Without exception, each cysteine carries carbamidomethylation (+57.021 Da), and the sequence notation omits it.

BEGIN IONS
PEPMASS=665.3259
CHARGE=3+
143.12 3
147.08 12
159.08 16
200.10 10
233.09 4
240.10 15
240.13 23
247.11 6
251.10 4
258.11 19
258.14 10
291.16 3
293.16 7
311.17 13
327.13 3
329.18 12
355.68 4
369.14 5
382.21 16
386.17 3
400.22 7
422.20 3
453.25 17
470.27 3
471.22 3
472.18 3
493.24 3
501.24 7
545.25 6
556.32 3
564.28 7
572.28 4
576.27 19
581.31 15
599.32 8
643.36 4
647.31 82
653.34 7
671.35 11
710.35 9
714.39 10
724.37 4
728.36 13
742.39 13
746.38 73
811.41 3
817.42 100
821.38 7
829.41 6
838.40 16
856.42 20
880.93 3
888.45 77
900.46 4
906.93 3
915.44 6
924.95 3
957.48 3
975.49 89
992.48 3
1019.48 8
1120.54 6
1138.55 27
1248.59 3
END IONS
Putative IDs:
- EKAAAQEQYSAAVARGESAG (confidence 99%)
Calculated mass: 1992.9501 Da | Error: +2.9 ppm | Matched intensity: 85% | Cleavages seen: 14 of 19 | From protein: Inter-alpha-trypsin inhibitor heavy chain H4 (ITIH4, Q3T052) | Protein's organism: Bos taurus | Observed mass: 1992.956 Da | Order not shown by the fragments: E1-K2, A5-Q6, R15-E17, A19-G20
Ion assignments:
- 147.08: y2 +AG
- 576.27: y6
- 647.31: y7 +A
- 746.38: y8 +V
- 817.42: y9 +A
- 888.45: y10 +A
- 975.49: y11 +S
- 1138.55: y12 +Y
- 258.14: b2 +EK
- 329.18: b3 +A
- 400.22: b4 +A
- 599.32: b6 +AQ
- 728.36: b7 +E
- 856.42: b8 +Q
- 1019.48: b9 +Y
- 1248.59: b12 +SAA
- 880.93: b17++
- 957.48: y11-H2O
- 1120.54: y12-H2O
- 240.13: b2-H2O
- 311.17: b3-H2O
- 382.21: b4-H2O
- 453.25: b5-H2O
- 581.31: b6-H2O
- 291.16: b6-H2O++
- 710.35: b7-H2O
- 355.68: b7-H2O++
- 838.40: b8-H2O
- 501.24: b9-H2O++
- 915.44: b18-H2O++
- 159.08: int SA
- 200.10: int AQ
- 233.09: int YS-H2O
- 240.10: int QE-H2O
- 251.10: int YS
- 258.11: int QE
- 386.17: int QEQ

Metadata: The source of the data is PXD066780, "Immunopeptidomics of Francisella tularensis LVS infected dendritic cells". The analysis was done without digesting the sample with a protease. Analysis was carried out on Q Exactive.